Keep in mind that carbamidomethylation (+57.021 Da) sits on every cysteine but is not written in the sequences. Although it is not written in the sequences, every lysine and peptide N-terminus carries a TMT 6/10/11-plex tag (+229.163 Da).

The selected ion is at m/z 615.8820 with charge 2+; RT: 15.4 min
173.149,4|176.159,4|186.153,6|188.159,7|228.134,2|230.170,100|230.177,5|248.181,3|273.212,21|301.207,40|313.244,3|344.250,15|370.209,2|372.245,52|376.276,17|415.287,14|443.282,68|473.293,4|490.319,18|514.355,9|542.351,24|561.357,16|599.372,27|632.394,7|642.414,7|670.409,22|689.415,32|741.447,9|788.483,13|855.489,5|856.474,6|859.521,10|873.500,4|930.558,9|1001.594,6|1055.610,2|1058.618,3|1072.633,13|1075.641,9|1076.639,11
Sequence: AAAVGAANK, 0.99
Share of listed intensity explained: 86%
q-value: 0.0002
Protein match: Vinculin (Vcl, P85972)
Residues: 647-655
Peak identities:
173.149,4 = none|176.159,4 = none|186.153,6 = none|188.159,7 = none|228.134,2 = internal AVG|230.170,100 = cleaved tag|230.177,5 = none|248.181,3 = none|273.212,21 = a1|301.207,40 = b1|313.244,3 = none|344.250,15 = a2|370.209,2 = none|372.245,52 = b2|376.276,17 = y1|415.287,14 = a3|443.282,68 = b3|473.293,4 = y2-NH3|490.319,18 = y2|514.355,9 = a4|542.351,24 = b4|561.357,16 = y3|599.372,27 = b5|632.394,7 = y4|642.414,7 = a6|670.409,22 = b6|689.415,32 = y5|741.447,9 = b7|788.483,13 = y6|855.489,5 = b8|856.474,6 = none|859.521,10 = y7|873.500,4 = none|930.558,9 = y8|1001.594,6 = none|1055.610,2 = none|1058.618,3 = none|1072.633,13 = none|1075.641,9 = none|1076.639,11 = none

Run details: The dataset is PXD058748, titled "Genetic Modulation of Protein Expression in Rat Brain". The sample was obtained from Rattus norvegicus. Conditions of this sample: material: whole brain. Digestion was done with trypsin. The spectra come from Orbitrap Fusion, and fragmentation was by HCD.